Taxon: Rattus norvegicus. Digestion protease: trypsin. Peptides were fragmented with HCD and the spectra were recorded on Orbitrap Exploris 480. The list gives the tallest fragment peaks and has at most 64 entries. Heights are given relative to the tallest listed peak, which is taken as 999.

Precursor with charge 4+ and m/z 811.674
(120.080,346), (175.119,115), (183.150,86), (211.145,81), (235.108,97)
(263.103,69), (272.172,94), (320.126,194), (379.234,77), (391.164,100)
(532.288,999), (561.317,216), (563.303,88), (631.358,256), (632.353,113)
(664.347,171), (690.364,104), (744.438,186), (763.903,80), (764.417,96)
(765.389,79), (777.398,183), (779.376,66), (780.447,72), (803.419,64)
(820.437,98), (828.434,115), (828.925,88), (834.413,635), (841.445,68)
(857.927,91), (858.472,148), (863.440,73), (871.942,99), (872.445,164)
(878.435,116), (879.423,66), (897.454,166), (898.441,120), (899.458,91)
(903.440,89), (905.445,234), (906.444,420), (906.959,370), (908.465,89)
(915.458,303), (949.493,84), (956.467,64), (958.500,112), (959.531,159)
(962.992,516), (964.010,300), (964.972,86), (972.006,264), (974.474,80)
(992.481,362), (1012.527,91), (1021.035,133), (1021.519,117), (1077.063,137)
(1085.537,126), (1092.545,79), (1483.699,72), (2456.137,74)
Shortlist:
1. VFDSISHLITYHLESSLPIVSAGSELC[Carbamidomethyl]LR	0.99
PTMs: carbamidomethylation on C27
Molecular formula: C145H231N37O45S
Calculated monoisotopic mass: 3242.6645 Da
Backbone bonds with an ion: 15 of 28
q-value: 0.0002
Source protein: SHC-transforming protein 3 (Shc3, O70143)
Position in protein: 559-587
Taxon: Rattus norvegicus
Observed mass: 3242.667 Da
Order taken from the database: V1-L8, T10-L13, P18-I19, L26-L28
Identified fragments:
(120.080,346) (immonium F), (175.119,115) (y1), (183.150,86) (int. LP-CO), (211.145,81) (int. LP), (235.108,97) (int. FD-CO)
(263.103,69) (int. FD), (272.172,94) (?), (320.126,194) (?), (379.234,77) (?), (391.164,100) (?)
(532.288,999) (?), (561.317,216) (y4), (563.303,88) (?), (631.358,256) (?), (632.353,113) (?)
(664.347,171) (?), (690.364,104) (y5), (744.438,186) (?), (763.903,80) (b13++), (764.417,96) (?)
(765.389,79) (?), (777.398,183) (y6), (779.376,66) (?), (780.447,72) (?), (803.419,64) (?)
(820.437,98) (?), (828.434,115) (b14++), (828.925,88) (?), (834.413,635) (y7), (841.445,68) (?)
(857.927,91) (?), (858.472,148) (?), (863.440,73) (?), (871.942,99) (b15++), (872.445,164) (b15++ isotope)
(878.435,116) (?), (879.423,66) (?), (897.454,166) (?), (898.441,120) (?), (899.458,91) (b8)
(903.440,89) (?), (905.445,234) (y8), (906.444,420) (b16-H2O++), (906.959,370) (?), (908.465,89) (?)
(915.458,303) (b16++), (949.493,84) (?), (956.467,64) (?), (958.500,112) (?), (959.531,159) (?)
(962.992,516) (b17-H2O++), (964.010,300) (?), (964.972,86) (?), (972.006,264) (b17++), (974.474,80) (y9-H2O)
(992.481,362) (y9), (1012.527,91) (b9), (1021.035,133) (?), (1021.519,117) (?), (1077.063,137) (b19++)
(1085.537,126) (?), (1092.545,79) (?), (1483.699,72) (?), (2456.137,74) (?)